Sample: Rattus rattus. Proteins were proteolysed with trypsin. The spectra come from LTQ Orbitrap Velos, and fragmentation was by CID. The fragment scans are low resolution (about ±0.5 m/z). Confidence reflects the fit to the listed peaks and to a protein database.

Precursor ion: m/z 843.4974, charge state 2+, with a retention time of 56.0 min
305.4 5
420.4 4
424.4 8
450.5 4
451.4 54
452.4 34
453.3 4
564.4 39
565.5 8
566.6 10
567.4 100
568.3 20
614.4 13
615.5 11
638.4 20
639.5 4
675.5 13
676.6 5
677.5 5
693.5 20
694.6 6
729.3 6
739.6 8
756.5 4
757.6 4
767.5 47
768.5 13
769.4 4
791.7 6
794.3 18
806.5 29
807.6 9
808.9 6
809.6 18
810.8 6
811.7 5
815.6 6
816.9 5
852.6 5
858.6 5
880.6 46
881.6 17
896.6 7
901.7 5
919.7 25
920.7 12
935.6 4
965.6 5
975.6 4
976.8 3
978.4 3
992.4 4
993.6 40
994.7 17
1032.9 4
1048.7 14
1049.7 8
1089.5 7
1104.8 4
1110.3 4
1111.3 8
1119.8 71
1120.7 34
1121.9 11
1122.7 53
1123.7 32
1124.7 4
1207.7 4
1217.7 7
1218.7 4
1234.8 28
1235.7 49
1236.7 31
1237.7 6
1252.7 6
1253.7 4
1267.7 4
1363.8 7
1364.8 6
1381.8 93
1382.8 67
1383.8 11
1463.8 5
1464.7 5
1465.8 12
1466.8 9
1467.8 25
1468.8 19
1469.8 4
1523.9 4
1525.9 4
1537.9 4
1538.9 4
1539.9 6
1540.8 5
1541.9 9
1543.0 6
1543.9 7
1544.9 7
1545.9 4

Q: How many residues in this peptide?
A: Its length is 9 residues.

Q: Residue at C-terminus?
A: Lysine, K.

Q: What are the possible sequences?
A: [+304.2054]-FDAELLEIK[+304.2054] [confident, 99%]

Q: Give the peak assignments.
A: 451.4 = y_1, 564.4 = y_2, 693.5 = y_3, 806.5 = y_4, 919.7 = y_5, 1048.7 = y_6, 1119.8 = y_7, 1234.8 = y_8, 567.4 = b_2, 638.4 = b_3, 767.5 = b_4, 880.6 = b_5, 993.6 = b_6, 1122.7 = b_7, 1235.7 = b_8, 675.5 = y_3-H2O, 901.7 = y_5-H2O, 975.6 = b_6-H2O, 424.4 = a_1, 965.6 = a_6, 565.5 = y_2 M+1, 568.3 = b_2 M+1, 639.5 = b_3 M+1, 676.6 = y_3-H2O M+1, 694.6 = y_3 M+1, 768.5 = b_4 M+1, 807.6 = y_4 M+1, 881.6 = b_5 M+1, 920.7 = y_5 M+1, 994.7 = b_6 M+1, 1049.7 = y_6 M+1, 1120.7 = y_7 M+1, 1123.7 = b_7 M+1, 1236.7 = b_8 M+1